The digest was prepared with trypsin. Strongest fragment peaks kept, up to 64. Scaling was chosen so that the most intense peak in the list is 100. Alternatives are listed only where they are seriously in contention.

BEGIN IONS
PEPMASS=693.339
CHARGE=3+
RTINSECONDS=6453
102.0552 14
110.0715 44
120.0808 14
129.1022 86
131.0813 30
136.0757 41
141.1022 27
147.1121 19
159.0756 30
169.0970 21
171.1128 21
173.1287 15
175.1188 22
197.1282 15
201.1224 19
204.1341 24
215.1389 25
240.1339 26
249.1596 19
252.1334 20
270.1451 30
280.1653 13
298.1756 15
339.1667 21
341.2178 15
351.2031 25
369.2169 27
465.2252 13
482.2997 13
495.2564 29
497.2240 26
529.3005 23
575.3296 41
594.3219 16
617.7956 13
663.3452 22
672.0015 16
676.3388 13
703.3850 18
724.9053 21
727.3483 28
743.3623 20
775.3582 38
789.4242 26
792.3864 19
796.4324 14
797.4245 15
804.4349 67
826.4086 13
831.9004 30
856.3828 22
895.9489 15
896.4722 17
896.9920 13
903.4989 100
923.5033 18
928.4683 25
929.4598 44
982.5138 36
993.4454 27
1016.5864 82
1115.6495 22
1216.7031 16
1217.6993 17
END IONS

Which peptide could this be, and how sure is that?
#1 SAEKLWELQHEIEM(+15.99)YR (confidence 99%)

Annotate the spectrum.
imm E 102.06, imm H 110.07, a2 131.08, imm Y 136.08, b2 159.08, y1 175.12, y7-CH4SO++ 465.23, y7++ 497.22, b5 529.30, y9++ 617.80, y5-CH4SO 663.35, p-CH4SO+++ 672.00, b11++ 676.34, y5 727.35, y11-CH4SO++ 743.36, y11++ 775.36, y6-CH4SO 792.39, b7-H2O 826.41, y12++ 831.90, y6 856.38, y13++ 895.95, y7 993.45